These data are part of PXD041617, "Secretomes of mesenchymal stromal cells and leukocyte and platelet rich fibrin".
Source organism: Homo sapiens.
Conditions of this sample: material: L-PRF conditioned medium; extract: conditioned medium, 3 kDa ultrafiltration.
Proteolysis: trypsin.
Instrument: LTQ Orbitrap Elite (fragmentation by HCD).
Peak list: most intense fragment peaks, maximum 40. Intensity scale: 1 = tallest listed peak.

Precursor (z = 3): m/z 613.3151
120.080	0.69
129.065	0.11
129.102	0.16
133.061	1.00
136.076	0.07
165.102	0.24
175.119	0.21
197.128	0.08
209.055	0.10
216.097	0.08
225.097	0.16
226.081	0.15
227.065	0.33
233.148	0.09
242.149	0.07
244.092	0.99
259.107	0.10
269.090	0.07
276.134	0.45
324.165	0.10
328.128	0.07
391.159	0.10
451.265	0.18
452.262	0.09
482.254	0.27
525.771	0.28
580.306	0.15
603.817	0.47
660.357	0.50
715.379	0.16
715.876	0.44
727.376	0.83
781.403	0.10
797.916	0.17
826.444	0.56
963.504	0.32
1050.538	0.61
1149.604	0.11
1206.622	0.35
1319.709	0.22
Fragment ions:
b(2) 244.092
y(5) 727.376
imm(F) 120.080
y(8) 1050.538
y(6) 826.444
y(11)^2 660.357
y(10)^2 603.817
QF internal 276.134
y(12)-17^2 715.876
y(10) 1206.622
b(2)-17 227.065
y(7) 963.504
y(8)^2 525.771
y(7)^2 482.254
y(11) 1319.709
y(1) 175.119
y(3) 451.265
y(13)^2 797.916
SH internal 225.097
y(12)-18^2 715.379
b(2)-18 226.081
y(4) 580.306
y(9) 1149.604
b(3) 391.159
VSH internal 324.165
a(2) 216.097
imm(Y) 136.076
QL internal 242.149
Peptide call: DQFQLGVSHVFEYIR (99%)
Calculated monoisotopic mass: 1836.9159 Da; Share of listed intensity explained: 80%; Cleavages seen: 12 of 14; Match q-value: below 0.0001; Organism: Homo sapiens; Termini: one end was not made by the enzyme; Stretches of unproven order: D1-Q2, Y13-I14